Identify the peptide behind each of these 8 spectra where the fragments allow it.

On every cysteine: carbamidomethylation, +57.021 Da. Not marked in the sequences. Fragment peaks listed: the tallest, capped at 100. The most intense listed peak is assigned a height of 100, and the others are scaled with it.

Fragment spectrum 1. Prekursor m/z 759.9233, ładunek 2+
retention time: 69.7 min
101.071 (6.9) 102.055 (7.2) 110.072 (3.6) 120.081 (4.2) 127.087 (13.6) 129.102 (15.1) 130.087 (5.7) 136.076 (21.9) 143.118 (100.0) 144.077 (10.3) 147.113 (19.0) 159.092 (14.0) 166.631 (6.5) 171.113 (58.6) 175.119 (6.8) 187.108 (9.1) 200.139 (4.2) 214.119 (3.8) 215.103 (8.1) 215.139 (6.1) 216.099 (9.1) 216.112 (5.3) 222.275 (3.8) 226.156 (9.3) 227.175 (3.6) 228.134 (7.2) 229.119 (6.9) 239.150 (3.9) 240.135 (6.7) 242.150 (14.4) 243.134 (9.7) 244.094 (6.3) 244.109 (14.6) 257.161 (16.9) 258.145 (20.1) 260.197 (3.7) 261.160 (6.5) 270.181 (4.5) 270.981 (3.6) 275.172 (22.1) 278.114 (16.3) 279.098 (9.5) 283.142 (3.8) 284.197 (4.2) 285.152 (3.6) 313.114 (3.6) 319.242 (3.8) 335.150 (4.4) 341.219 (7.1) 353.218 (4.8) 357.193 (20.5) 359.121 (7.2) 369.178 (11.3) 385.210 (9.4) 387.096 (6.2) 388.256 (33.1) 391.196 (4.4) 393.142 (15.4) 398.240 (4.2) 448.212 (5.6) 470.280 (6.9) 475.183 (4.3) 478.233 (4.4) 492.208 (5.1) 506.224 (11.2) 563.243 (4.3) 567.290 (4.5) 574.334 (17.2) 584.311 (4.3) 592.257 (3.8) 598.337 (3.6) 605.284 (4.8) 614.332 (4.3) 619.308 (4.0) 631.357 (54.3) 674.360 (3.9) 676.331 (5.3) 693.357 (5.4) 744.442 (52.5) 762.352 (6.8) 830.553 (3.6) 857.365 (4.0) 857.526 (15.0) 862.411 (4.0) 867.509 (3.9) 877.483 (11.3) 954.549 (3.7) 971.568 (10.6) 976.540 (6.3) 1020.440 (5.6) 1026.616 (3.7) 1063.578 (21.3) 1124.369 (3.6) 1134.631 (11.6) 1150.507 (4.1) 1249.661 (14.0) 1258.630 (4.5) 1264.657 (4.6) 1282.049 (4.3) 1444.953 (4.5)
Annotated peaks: immonium Q at 101.071, y1-H2O at 129.102, y1-NH3 at 130.087, immonium Y at 136.076, a2 at 143.118, y1 at 147.113, immonium W at 159.092, b2 at 171.113, internal-VD-CO at 187.108, internal-NI-CO at 200.139, internal-VD at 215.103, internal-GW-CO at 216.112, internal-II at 227.175, internal-NI at 228.134, internal-LQ at 242.150, internal-GW at 244.109, y2-H2O at 257.161, y2-NH3 at 258.145, b3 at 270.181, y2 at 275.172, internal-YN at 278.114, internal-DY at 279.098, internal-IIG at 284.197, internal-NII at 341.219, internal-IGW at 357.193, b4 at 385.210, y3 at 388.256, internal-YNI at 391.196, internal-DYN at 393.142, internal-NIIG at 398.240, internal-IIGW at 470.280, internal-VDYN at 492.208, internal-DYNI at 506.224, y4 at 574.334, y5-NH3 at 614.332, y5 at 631.357, y6 at 744.442, y7 at 857.526, y8-NH3 at 954.549, y8 at 971.568, y9 at 1134.631, y10 at 1249.661
Best hit: GIVDYNIIGWLQK (99%)
Chemical formula: C72H111N17O19; Neutral mass: 1517.832 Da

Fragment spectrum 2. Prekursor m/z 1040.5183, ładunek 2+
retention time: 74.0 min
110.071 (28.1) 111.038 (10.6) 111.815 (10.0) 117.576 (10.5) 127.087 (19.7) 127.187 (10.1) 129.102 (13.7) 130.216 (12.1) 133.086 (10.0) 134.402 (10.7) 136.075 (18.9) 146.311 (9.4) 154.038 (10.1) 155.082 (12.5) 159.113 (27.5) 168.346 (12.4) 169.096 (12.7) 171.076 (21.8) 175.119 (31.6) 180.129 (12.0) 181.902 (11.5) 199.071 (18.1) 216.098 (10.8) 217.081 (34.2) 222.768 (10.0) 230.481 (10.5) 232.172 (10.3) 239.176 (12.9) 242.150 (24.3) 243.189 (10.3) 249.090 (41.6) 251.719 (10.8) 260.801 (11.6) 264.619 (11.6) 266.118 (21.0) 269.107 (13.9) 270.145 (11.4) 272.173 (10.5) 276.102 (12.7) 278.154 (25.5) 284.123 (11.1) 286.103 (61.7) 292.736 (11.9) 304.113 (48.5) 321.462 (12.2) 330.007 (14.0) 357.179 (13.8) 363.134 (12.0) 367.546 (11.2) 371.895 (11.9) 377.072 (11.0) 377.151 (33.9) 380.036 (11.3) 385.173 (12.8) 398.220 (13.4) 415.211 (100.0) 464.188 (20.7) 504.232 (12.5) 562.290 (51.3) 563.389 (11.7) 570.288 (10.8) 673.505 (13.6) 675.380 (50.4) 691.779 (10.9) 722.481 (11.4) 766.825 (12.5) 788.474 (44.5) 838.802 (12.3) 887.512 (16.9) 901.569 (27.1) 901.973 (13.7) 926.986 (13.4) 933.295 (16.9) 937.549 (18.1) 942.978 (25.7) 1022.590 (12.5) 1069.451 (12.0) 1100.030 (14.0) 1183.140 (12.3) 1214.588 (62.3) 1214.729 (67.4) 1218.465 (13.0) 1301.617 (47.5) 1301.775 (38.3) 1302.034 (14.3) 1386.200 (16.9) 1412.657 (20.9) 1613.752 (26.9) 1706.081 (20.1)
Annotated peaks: immonium H at 110.071, y1-H2O at 129.102, b2-H2O at 199.071, b2 at 217.081, y2 at 278.154, b3-H2O at 286.103, b3 at 304.113, internal-M[Oxidation]QS at 363.134, internal-TM[Oxidation]Q at 377.151, b4-H2O at 385.173, internal-LFH at 398.220, y3 at 415.211, b5 at 504.232
Best hit: SESVTM[Oxidation]QSPTDILLFHMK (90%)
Chemical formula: C90H146N22O30S2; Neutral mass: 2079.022 Da

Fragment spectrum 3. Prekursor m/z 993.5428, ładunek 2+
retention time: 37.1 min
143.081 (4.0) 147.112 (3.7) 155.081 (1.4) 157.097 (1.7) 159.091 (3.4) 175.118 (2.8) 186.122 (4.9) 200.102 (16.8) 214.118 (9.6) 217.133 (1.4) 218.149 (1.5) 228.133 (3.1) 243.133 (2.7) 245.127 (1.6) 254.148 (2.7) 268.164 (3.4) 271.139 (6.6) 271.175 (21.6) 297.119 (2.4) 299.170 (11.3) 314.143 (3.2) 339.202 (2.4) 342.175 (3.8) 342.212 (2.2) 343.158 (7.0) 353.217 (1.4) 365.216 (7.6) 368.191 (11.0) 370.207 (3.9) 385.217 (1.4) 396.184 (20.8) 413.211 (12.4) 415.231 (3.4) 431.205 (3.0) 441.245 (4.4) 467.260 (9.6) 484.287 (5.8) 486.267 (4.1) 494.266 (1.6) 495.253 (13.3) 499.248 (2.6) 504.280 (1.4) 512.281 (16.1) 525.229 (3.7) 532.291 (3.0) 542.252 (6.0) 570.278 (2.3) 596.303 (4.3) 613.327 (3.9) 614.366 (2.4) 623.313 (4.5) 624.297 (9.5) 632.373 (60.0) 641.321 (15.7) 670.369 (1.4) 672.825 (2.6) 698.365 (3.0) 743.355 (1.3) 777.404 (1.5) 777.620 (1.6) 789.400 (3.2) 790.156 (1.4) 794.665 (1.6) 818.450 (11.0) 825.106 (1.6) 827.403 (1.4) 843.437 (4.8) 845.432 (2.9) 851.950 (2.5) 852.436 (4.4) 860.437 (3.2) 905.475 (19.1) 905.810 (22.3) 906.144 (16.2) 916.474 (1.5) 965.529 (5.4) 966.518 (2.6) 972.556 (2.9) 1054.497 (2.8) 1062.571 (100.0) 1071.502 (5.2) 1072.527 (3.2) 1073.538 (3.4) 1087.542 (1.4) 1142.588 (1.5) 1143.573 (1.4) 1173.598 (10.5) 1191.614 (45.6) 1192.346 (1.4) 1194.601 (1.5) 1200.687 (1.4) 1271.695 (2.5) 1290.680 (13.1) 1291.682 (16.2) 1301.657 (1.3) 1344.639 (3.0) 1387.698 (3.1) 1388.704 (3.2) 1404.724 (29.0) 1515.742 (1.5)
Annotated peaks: internal-AA at 143.081, y1 at 147.112, internal-PG at 155.081, internal-GV at 157.097, immonium W at 159.091, internal-VN-CO at 186.122, internal-AAG at 200.102, internal-VN at 214.118, internal-PF-CO at 217.133, y2 at 218.149, internal-AGV at 228.133, internal-PF at 245.127, internal-PGL at 268.164, internal-GVN at 271.139, internal-KAA at 271.175, internal-AAGV at 299.170, internal-AGVN at 342.175, internal-NVE at 343.158, y3 at 365.216, internal-GVNV at 370.207, internal-PGLF at 415.231, internal-PFW at 431.205, internal-PGLFA at 486.267, y6 at 632.373, internal-PFWPGL at 698.365, y7 at 818.450, y16-NH3^2 at 843.437, y16^2 at 851.950, y8 at 965.529, y9 at 1062.571, y10-H2O at 1173.598, y10 at 1191.614, y11 at 1290.680, y11 isotope at 1291.682, y12-NH3 at 1387.698, y12-NH3 isotope at 1388.704, y12 at 1404.724
Best hit: [Acetyl]-IKAAGVNVEPFWPGLFAK (85%); alternatively IK[Acetyl]AAGVNVEPFWPGLFAK (15%)
Localization is not certain.
Chemical formula: C97H144N22O23; Neutral mass: 1985.071 Da

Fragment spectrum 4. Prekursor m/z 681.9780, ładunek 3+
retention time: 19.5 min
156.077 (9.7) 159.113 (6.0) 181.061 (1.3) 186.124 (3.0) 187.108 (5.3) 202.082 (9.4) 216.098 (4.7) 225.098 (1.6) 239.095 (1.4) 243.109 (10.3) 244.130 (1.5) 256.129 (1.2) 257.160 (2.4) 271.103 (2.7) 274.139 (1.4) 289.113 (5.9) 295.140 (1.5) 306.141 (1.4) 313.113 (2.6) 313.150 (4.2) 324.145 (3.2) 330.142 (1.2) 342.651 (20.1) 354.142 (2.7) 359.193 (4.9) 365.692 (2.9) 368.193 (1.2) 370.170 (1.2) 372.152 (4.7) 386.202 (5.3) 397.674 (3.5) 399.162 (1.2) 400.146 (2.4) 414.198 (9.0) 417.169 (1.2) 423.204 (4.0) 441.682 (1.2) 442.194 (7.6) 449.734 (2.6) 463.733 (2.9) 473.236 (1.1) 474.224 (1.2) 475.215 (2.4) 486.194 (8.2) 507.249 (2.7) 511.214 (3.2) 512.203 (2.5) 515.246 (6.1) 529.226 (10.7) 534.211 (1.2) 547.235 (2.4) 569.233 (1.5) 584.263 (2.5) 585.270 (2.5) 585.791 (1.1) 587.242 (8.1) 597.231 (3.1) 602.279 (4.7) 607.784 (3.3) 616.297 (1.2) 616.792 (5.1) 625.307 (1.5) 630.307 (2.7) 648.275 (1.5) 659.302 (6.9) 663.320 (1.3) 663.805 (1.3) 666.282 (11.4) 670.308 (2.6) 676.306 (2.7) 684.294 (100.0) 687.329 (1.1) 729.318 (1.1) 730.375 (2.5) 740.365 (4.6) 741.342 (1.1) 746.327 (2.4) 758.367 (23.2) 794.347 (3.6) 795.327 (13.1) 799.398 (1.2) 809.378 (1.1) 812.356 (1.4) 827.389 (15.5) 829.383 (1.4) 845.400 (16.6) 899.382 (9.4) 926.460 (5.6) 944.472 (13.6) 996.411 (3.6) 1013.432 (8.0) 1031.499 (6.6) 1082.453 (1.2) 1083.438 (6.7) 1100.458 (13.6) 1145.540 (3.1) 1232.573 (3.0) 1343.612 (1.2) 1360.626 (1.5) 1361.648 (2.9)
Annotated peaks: y1 at 156.077, internal-VS-CO at 159.113, internal-GK at 186.124, internal-VS at 187.108, internal-SN at 202.082, internal-SQ at 216.098, y2-H2O at 225.098, y2 at 243.109, internal-SGV at 244.130, internal-SVS-H2O at 256.129, b3 at 257.160, internal-SNS-H2O at 271.103, internal-SVS at 274.139, internal-SNS at 289.113, internal-SQP-H2O at 295.140, internal-SQP at 313.150, internal-NSQ at 330.142, y6^2 at 342.651, y3-H2O at 354.142, b4-H2O at 368.193, y3 at 372.152, b4 at 386.202, y7-H2O^2 at 397.674, b9-H2O^2 at 414.198, internal-SNSQ at 417.169, b9^2 at 423.204, y8-NH3^2 at 441.682, internal-PTNE at 442.194, b10-H2O^2 at 463.733, y4 at 486.194, b11-H2O^2 at 507.249, b5 at 515.246, internal-PTNES at 529.226, y5-H2O at 569.233, b6-H2O at 584.263, y5 at 587.242, b6 at 602.279, b13-H2O^2 at 607.784, b13^2 at 616.792, b7 at 659.302, y6-H2O at 666.282, precursor-NH3^3 at 676.306, y6 at 684.294, a8 at 730.375, b8-NH3 at 741.342, b8 at 758.367, y7-H2O at 794.347, y7-NH3 at 795.327, y7 at 812.356, b9-H2O at 827.389, b9 at 845.400, y8 at 899.382, b10-H2O at 926.460, b10 at 944.472, y9 at 1013.432, b11 at 1031.499, y10-H2O at 1082.453, y10-NH3 at 1083.438, y10 at 1100.458, b12 at 1145.540, b13 at 1232.573, b14-NH3 at 1343.612, b14 at 1360.626
Best hit: AGKEESGVSVSNSQPTNESH (99%)
Chemical formula: C81H130N26O36; Neutral mass: 2042.912 Da

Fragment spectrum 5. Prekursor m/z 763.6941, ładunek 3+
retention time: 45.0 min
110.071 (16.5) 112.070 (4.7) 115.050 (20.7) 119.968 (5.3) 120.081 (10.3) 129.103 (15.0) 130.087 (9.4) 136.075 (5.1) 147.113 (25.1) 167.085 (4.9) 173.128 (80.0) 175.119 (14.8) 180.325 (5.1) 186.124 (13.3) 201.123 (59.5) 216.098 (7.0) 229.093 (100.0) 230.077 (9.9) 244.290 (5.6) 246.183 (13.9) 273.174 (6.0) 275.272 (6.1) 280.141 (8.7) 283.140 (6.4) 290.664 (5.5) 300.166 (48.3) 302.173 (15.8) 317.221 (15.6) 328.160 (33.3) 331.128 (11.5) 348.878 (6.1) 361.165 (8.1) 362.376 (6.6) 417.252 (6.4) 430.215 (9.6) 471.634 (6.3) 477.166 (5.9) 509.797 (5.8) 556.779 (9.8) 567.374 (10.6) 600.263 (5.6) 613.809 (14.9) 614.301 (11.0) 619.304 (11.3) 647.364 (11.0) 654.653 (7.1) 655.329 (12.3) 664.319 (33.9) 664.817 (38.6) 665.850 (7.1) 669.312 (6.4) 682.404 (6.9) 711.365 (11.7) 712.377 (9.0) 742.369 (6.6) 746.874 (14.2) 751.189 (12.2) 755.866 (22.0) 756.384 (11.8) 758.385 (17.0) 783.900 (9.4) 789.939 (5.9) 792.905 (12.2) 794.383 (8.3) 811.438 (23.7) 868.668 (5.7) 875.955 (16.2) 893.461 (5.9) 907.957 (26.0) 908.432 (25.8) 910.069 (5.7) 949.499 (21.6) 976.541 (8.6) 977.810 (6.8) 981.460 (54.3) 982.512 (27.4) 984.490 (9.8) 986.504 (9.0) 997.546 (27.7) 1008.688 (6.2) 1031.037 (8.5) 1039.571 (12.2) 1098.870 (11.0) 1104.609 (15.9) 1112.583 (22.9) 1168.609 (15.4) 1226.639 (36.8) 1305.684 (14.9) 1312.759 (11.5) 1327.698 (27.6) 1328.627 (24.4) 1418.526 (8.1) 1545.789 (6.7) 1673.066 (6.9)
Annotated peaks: immonium H at 110.071, immonium F at 120.081, y1-H2O at 129.103, y1-NH3 at 130.087, immonium Y at 136.075, y1 at 147.113, y2 at 246.183, y3 at 317.221, y9^2 at 556.779, y5 at 567.374, y11^2 at 664.319, y11^2 isotope at 664.817, y13-NH3^2 at 755.866, y7 at 811.438
Best hit: YGEFHQSLTNN[Deamidated]WEDHLAVK (60%); alternatively YGEFHQSLTN[Deamidated]NWEDHLAVK (25%); alternatively YGEFHQSLTNNWEDHLAVK as its M+1 isotope (5%)
Neutral mass: 2288.060 Da

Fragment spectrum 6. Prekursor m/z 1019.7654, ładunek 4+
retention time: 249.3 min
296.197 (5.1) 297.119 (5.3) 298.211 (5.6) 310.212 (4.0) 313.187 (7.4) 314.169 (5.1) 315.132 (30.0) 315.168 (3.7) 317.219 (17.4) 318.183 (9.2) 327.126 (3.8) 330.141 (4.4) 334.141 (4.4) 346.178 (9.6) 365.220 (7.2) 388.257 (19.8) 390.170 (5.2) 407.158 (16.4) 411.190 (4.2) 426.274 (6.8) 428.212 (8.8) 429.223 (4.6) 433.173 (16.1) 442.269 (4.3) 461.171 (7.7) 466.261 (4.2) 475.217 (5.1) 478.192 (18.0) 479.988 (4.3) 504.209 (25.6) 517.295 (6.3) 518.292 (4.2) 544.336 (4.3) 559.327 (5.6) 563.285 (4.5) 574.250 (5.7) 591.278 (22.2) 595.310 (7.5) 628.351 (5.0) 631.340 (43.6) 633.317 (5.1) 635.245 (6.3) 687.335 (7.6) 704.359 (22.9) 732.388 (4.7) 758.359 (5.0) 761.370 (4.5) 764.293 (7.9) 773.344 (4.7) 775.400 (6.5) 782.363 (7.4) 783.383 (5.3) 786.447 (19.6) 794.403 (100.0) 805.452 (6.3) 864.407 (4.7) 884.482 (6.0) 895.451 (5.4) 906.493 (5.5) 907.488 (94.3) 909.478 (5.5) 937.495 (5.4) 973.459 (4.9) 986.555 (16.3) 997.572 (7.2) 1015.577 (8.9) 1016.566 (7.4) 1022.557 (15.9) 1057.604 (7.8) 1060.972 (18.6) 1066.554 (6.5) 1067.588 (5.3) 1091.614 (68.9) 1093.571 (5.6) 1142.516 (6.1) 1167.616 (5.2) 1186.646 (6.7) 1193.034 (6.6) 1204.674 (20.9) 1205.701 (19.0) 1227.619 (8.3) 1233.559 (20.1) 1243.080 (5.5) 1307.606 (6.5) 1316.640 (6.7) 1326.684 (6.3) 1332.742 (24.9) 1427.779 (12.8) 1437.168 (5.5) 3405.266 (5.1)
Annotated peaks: internal-NEA-H2O at 297.119, internal-LAL at 298.211, internal-GALA at 313.187, internal-EAL at 314.169, internal-NEA at 315.132, y3 at 317.219, internal-FLG at 318.183, y4 at 388.257, b3 at 390.170, internal-YNE at 407.158, internal-NEAL at 428.212, internal-EALK at 442.269, internal-YNEA at 478.192, y5 at 517.295, y6 at 631.340, y7 at 794.403, y8 at 907.488, b17^2 at 1060.972, y10 at 1091.614, b18^2 at 1142.516, y11 at 1204.674, b20-H2O^2 at 1233.559, b21-NH3^2 at 1307.606, y13 at 1332.742
Best hit: LM[Oxidation]EDLDRNKDQEVNFQEYVTFLGALALIYNEALKG (90%)
Chemical formula: C182H283N45O59S; Neutral mass: 4075.032 Da

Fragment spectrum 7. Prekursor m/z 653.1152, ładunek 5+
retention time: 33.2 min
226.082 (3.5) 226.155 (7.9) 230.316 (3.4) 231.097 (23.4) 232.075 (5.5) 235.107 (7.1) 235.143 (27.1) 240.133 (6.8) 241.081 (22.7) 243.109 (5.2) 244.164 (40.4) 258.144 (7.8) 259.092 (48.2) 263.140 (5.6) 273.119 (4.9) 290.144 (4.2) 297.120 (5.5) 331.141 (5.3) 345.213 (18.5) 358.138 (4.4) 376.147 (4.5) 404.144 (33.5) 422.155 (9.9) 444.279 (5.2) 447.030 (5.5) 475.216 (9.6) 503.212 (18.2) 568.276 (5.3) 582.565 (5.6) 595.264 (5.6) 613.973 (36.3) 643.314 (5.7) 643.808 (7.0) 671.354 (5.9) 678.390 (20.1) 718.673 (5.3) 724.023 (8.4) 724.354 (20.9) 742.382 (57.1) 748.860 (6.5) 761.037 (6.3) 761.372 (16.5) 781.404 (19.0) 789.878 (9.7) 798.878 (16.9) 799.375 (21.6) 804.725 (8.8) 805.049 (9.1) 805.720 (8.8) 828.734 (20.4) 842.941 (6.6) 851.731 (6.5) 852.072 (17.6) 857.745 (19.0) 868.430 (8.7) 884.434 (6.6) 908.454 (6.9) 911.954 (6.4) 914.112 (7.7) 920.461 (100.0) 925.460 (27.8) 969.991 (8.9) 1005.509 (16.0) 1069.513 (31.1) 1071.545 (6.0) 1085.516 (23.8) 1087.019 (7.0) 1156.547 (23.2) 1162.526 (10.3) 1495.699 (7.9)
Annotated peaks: y2-H2O at 226.155, a2 at 231.097, internal-CA at 232.075, internal-YV-CO at 235.143, internal-GLS-H2O at 240.133, b2-H2O at 241.081, internal-NQ at 243.109, y2 at 244.164, internal-GLS at 258.144, b2 at 259.092, internal-YV at 263.140, internal-SAN at 273.119, internal-CAV at 331.141, y3 at 345.213, b3-H2O at 404.144, b3 at 422.155, y4 at 444.279, b4-H2O at 503.212, y16^3 at 613.973, y6 at 678.390, y19^3 at 724.023, y19^3 isotope at 724.354, y21^3 at 804.725, y16-NH3^2 at 911.954, y25^3 at 914.112, y16^2 at 920.461, y17^2 at 969.991, y18^2 at 1005.509, y19^2 at 1085.516
Best hit: EEYVGLSANQCAVPAKDRVDCGYPHVTPK as its M+1 isotope (90%)
Chemical formula: C140H218N40O46S2; Neutral mass: 3260.540 Da (M+1 peak)

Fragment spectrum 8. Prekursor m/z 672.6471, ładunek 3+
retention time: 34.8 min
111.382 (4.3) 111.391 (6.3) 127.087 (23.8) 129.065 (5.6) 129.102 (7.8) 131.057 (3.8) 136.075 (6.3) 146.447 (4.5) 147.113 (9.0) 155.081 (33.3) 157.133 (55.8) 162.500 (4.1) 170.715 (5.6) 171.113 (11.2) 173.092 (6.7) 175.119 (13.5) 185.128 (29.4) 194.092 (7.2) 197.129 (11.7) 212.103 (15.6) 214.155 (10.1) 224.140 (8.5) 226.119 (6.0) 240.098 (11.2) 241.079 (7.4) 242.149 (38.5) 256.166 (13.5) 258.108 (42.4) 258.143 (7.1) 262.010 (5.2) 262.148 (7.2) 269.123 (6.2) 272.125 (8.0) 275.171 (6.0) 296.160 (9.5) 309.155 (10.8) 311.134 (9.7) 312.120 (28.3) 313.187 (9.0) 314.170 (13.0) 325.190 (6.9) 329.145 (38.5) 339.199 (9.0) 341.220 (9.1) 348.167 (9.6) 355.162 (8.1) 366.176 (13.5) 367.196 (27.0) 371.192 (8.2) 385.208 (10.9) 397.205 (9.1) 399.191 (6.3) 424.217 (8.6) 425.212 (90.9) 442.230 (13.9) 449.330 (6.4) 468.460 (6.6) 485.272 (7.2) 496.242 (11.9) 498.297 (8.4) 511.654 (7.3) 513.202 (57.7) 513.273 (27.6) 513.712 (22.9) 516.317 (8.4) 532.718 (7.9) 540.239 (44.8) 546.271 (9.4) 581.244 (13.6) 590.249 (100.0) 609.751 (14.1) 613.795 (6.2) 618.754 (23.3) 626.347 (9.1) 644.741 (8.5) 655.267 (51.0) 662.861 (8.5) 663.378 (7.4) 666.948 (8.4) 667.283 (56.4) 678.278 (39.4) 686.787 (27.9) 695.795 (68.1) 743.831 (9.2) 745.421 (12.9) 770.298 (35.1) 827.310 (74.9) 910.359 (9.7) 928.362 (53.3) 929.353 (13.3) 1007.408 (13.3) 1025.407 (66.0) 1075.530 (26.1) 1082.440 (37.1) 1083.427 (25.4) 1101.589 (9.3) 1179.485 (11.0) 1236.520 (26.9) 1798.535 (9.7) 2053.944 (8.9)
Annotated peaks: internal-GP-CO at 127.087, immonium Y at 136.075, internal-GP at 155.081, a2 at 157.133, internal-LG at 171.113, y1 at 175.119, b2 at 185.128, internal-GPG at 212.103, internal-LQ-CO at 214.155, internal-QE-H2O at 240.098, internal-LQ at 242.149, internal-QE at 258.108, y2 at 262.148, b3-NH3 at 296.160, internal-GPGP at 309.155, internal-QEA-H2O at 311.134, b3 at 313.187, internal-EAL at 314.170, internal-QEA at 329.145, internal-ALGP at 339.199, internal-LQE at 371.192, b4-H2O at 424.217, y3 at 425.212, b4 at 442.230, a5 at 485.272, b5-NH3 at 496.242, y9^2 at 513.202, b5 at 513.273, y10-H2O^2 at 532.718, y4 at 540.239, y11-H2O^2 at 581.244, y11^2 at 590.249, y12-H2O^2 at 609.751, y12^2 at 618.754, b6 at 626.347, y5 at 655.267, y13^2 at 667.283, y14-H2O^2 at 686.787, y14^2 at 695.795, y15-NH3^2 at 743.831, y6 at 770.298, y7 at 827.310, y8-H2O at 910.359, y8 at 928.362, y9-H2O at 1007.408, y9 at 1025.407, y10 at 1082.440, y11 at 1179.485, y12 at 1236.520
Best hit: ALQEALGPGPGPTGDDDYSR (99%)
Chemical formula: C85H130N24O33; Neutral mass: 2014.919 Da

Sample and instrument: Sample source (organism): Homo sapiens. Precursor fragmentation: HCD.